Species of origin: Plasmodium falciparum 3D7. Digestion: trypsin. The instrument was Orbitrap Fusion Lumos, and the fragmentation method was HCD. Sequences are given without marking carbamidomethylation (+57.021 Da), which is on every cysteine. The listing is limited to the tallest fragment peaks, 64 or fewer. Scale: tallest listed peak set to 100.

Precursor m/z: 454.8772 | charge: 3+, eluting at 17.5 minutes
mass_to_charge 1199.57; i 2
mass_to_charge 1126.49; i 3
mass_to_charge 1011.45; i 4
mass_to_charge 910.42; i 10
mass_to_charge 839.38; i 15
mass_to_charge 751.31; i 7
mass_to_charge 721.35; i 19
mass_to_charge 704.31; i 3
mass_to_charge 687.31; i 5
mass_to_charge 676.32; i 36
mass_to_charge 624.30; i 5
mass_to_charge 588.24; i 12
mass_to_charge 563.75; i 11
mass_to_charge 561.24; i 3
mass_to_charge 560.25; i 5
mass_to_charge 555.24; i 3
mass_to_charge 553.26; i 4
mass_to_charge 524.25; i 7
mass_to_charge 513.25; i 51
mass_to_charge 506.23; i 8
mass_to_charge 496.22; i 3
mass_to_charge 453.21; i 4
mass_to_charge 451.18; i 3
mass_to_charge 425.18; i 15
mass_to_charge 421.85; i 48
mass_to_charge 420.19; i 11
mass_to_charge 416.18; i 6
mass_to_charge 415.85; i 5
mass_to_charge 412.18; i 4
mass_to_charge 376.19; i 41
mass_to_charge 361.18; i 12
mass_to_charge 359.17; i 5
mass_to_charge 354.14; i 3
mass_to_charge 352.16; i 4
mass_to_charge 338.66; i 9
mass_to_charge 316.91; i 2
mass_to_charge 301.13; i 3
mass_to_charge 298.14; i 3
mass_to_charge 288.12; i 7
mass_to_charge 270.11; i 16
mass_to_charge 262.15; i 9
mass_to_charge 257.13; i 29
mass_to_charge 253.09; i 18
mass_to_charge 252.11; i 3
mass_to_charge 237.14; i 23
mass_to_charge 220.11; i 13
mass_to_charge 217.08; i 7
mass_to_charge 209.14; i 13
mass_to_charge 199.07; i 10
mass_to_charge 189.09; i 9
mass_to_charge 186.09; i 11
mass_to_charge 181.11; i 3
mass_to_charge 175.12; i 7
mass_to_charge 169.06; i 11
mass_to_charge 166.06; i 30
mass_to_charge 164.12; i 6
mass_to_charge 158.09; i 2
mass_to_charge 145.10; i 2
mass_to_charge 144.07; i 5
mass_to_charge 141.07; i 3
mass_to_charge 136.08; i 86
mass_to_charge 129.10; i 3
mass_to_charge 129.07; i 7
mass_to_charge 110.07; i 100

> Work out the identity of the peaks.
110.07 [imm(H)], 136.08 [imm(Y)], 513.25 [y4], 421.85 [y10 3+], 376.19 [y3], 676.32 [y5], 257.13 [y4 2+], 237.14 [b2], 253.09 [HD internal], 270.11 [DTA-H2O internal], 839.38 [y6], 425.18 [HDTA internal], 209.14 [a2], 563.75 [y9 2+], 420.19 [y6 2+], 199.07 [DT-H2O internal], 910.42 [y7], 262.15 [y2], 189.09 [DT-CO internal], 338.66 [y5 2+], 506.23 [y8 2+], 175.12 [y1], 288.12 [DTA internal], 217.08 [DT internal], 524.25 [b5], 359.17 [y3-NH3], 687.31 [b6], 352.16 [b3], 453.21 [b4], 1126.49 [y9], 301.13 [YH internal], 451.18 [DTAY internal], 252.11 [HN internal], 555.24 [y9-NH3 2+], 158.09 [y1-NH3]

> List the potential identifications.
{"VHDTAYYHNSR": "99%"}